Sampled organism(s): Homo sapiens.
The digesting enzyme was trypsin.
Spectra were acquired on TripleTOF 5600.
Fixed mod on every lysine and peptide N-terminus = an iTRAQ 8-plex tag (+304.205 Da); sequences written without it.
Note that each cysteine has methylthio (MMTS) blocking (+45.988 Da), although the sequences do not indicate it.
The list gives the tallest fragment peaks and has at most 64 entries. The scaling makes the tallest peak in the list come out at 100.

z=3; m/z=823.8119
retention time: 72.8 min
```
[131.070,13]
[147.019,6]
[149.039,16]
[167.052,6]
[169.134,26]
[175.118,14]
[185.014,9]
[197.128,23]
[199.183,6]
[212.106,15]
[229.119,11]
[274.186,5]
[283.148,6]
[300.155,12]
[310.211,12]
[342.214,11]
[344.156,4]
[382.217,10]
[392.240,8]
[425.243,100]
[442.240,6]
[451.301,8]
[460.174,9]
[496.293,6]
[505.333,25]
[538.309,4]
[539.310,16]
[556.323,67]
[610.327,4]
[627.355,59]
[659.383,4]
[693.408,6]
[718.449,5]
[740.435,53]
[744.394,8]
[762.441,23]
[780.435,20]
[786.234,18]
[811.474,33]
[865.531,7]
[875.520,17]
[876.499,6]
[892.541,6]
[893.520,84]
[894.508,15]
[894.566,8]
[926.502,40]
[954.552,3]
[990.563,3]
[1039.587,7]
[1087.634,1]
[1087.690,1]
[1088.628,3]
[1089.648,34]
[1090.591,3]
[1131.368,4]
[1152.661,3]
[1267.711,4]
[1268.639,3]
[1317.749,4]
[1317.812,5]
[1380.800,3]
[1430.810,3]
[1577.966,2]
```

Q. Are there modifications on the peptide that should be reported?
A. Modifications to report: none.

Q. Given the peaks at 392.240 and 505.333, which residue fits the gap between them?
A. They sit 113.093 apart, and that matches leucine or isoleucine (L/I) (residue mass 113.084).

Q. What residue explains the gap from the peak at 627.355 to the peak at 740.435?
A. They sit 113.080 apart, and that matches leucine or isoleucine (L/I) (residue mass 113.084).

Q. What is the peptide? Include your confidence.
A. SISTSLPVLDLIDAIAPNAVR (prob. 99%)

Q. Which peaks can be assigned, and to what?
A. b6 893.52, y5 556.32, y6 627.36, y7 740.44, y9 926.50, b8 1089.65, y8 811.47, int PV-CO 169.13, b2 505.33, int PV 197.13, b5-H2O 762.44, b5 780.44, b6-H2O 875.52, y1 175.12, int IDA 300.16, int LPV 310.21, int LD 229.12, b1 392.24, a6 865.53, y10 1039.59, y4-NH3 442.24, b4 693.41, y2 274.19, y6-NH3 610.33, y12 1267.71, b10 1317.75, b7 990.56, y11 1152.66, y13 1380.80